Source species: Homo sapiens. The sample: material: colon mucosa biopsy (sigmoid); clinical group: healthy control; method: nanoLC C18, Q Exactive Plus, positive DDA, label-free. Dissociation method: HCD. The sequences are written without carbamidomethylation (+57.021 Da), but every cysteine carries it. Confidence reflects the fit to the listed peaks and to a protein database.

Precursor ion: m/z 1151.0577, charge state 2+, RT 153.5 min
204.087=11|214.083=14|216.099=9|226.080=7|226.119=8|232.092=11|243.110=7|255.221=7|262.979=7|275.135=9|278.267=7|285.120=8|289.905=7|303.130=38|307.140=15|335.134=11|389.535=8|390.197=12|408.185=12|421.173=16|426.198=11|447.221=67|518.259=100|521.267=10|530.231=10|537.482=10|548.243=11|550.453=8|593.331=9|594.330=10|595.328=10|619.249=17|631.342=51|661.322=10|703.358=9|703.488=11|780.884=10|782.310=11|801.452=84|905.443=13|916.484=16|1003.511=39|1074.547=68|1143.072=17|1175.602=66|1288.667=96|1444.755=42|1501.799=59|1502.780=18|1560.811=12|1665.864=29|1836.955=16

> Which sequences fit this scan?
SSGAYGGGYGGVLTASDGLLAGNEK
Conf.: very strong, 99%

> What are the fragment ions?
214.083 is b3-18, 216.099 is internal-SGA, 232.092 is b3, 243.110 is internal-AGN, 275.135 is a4, 285.120 is b4-18, 303.130 is b4, 335.134 is internal-YGGG, 390.197 is y3, 447.221 is y4, 518.259 is y5, 619.249 is b8-18, 631.342 is y6, 782.310 is b9-18, 801.452 is y8, 916.484 is y9, 1003.511 is y10, 1074.547 is y11, 1175.602 is y12, 1288.667 is y13, 1444.755 is y15, 1501.799 is y16